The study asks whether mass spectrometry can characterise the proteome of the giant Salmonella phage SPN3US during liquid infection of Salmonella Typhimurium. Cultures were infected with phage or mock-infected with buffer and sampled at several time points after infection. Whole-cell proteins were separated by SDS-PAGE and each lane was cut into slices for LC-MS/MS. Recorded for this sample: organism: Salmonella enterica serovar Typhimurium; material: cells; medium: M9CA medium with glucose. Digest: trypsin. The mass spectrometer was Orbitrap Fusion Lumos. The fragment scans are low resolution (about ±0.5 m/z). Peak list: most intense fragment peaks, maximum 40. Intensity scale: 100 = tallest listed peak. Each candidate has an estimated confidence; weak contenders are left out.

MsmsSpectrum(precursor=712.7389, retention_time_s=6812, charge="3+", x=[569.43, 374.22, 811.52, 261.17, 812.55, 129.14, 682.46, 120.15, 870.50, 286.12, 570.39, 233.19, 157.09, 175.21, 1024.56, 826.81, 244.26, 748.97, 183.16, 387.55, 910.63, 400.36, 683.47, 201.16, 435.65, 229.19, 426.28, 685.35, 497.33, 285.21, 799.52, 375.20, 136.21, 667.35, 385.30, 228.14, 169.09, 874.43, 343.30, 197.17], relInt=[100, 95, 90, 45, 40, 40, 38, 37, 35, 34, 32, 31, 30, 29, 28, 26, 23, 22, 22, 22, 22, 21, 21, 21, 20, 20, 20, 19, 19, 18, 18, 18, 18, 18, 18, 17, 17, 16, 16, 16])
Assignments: y(1) 175.21, y(3)^2 201.16, y(5) 569.43, y(5)^2 285.21, y(6) 682.46, y(7) 811.52, y(8) 910.63, y(9) 1024.56, b(2) 261.17, b(3) 374.22, b(6) 685.35, b(6)^2 343.30, b(7) 799.52, b(7)^2 400.36, b(8) 870.50, y(1)-18 157.09, b(6)-18 667.35, a(1) 120.15, a(2) 233.19, b(3) 13C 375.20, y(5) 13C 570.39, y(6) 13C 683.47, y(7) 13C 812.55
Top candidate: M[+15.9949]LIPTLNALENVELPALLR 99%
Modifications: oxidation on M1
Formula: C96H166N24O28S
Mass error: -3.5 ppm
Intensity explained: 69%
Bonds covered: 12 of 18
Neutral mass: 2135.195 Da
Residues the ladder does not order: M1-L2, P4-L6, L9-E10, P15-A16